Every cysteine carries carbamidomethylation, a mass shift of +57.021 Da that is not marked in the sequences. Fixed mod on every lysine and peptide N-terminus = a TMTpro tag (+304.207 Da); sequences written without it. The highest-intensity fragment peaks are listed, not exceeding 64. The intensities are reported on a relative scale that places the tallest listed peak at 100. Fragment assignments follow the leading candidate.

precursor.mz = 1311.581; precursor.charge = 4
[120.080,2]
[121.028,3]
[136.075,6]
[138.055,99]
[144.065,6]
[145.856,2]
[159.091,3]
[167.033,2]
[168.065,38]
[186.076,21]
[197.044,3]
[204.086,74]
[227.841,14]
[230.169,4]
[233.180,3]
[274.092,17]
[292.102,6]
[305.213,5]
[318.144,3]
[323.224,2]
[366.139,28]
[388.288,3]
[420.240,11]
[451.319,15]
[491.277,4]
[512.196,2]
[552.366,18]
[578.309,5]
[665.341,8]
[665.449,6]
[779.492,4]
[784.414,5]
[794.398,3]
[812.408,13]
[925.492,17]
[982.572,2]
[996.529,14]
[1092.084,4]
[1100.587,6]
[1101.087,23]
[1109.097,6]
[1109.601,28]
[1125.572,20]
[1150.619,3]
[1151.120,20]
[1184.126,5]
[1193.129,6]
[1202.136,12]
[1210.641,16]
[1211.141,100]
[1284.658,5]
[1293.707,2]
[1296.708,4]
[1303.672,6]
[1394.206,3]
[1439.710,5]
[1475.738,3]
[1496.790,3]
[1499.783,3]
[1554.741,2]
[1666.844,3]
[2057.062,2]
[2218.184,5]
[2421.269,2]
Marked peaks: 451.319: y1 +K | 552.366: y2 +T | 665.449: y3 +I | 779.492: y4 +N | 1293.707: y8 | 420.240: b1 +D | 491.277: b2 +A | 578.309: b3 +S | 665.341: b4 +S | 812.408: b5 +F | 925.492: b6 +L | 996.529: b7 +A | 1125.572: b8 +E | 1439.710: b10 +WQ | 1666.844: b12 +NI | 794.398: b5-H2O | 784.414: a5 | 138.055: oxonium HexNAc fragment | 144.065: oxonium HexNAc fragment | 168.065: oxonium HexNAc-2H2O | 186.076: oxonium HexNAc-H2O | 204.086: oxonium HexNAc | 274.092: oxonium NeuAc-H2O | 292.102: oxonium NeuAc | 366.139: oxonium HexHexNAc | 512.196: oxonium HexHexNAcFuc | 1109.601: Y0^2 | 1211.141: Y1^2 | 2218.184: Y0 | 2421.269: Y1 | 120.080: Imm-F | 159.091: Imm-W | 305.213: cleaved tag
Hits:
1. DASSFLAEWQNITK, glycosylated (about 3024 Da of glycan, composition uncertain), taking the precursor as the M+1 isotope peak - highly likely
Observed mass: 5242.295 Da

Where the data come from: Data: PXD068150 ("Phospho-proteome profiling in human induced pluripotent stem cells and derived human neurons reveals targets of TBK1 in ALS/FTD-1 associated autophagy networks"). The specimen is from Homo sapiens. The sample: method: TMTpro 18-plex, Orbitrap HCD MS2. Digest: trypsin. Fragmentation was carried out by HCD.